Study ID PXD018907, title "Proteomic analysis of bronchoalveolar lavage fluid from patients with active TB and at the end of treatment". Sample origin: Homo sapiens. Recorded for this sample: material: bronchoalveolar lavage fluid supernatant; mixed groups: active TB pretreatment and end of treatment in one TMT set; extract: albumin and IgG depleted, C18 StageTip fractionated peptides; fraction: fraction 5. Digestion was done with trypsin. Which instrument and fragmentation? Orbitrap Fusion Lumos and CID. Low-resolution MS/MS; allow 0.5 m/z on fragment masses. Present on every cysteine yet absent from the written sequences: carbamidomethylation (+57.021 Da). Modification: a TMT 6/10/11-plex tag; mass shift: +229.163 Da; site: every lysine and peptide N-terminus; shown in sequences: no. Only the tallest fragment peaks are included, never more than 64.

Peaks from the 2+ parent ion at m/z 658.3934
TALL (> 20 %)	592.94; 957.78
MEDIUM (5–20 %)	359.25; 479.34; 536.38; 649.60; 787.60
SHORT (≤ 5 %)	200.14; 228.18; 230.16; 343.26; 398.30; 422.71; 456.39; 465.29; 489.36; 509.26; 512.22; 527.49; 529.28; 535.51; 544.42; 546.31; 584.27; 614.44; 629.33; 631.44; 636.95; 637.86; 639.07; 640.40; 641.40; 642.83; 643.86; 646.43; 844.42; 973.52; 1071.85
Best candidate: TTNIQGINLL
Confidence: firm, 99%
Mods: only the fixed ones
Calculated mass: 1314.7710 Da
Explained intensity: 29%
Neutral mass: 1314.772 Da
Residues whose order the peaks leave open: T1-N3, I4-Q5
Ion assignments: y_2-NH3 (228.18), y_3 (359.25), b_3 (546.31), a_4 (631.44), y_6-NH3 (640.40), p-H2O++ (649.60), b_5 (787.60), b_6 (844.42), b_7 (957.78), b_8 (1071.85)